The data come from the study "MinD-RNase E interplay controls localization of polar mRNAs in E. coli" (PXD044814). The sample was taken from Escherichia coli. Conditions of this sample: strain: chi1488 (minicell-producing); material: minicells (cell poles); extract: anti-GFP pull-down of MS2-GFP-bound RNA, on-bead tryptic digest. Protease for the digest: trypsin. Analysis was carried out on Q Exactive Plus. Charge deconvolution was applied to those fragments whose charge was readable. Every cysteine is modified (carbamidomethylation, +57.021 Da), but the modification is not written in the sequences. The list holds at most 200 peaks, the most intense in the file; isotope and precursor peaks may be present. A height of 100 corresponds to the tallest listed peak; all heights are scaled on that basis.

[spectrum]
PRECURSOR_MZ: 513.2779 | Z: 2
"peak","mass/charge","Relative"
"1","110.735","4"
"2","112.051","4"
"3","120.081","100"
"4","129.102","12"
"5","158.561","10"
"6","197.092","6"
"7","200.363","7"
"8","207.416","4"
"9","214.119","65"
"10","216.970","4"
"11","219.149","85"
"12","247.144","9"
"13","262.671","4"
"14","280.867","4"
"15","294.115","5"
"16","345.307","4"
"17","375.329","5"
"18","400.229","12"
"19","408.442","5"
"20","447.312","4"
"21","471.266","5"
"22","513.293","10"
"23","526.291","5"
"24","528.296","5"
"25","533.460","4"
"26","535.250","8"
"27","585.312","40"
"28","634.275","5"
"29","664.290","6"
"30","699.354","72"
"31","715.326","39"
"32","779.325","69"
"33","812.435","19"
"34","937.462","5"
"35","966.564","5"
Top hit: VNINGGAPQR, firm
Mods: none; Formula: C42H72N16O14; Theoretical neutral mass: 1024.5414 Da; Precursor mass error: -0.1 ppm; Share of listed intensity explained: 34%; Bond coverage: 6 of 9; Protein: Tol-Pal system protein TolB (tolB, P0A857); Position in protein: 317-326; Species: Escherichia coli; Observed mass: 1024.541 Da; Residues the ladder does not order: V1-N2, P8-R10
Explained peaks: {"400.23": "y3", "471.27": "y4", "528.30": "y5", "585.31": "y6", "699.35": "y7", "812.44": "y8", "214.12": "b2", "197.09": "b2-NH3"}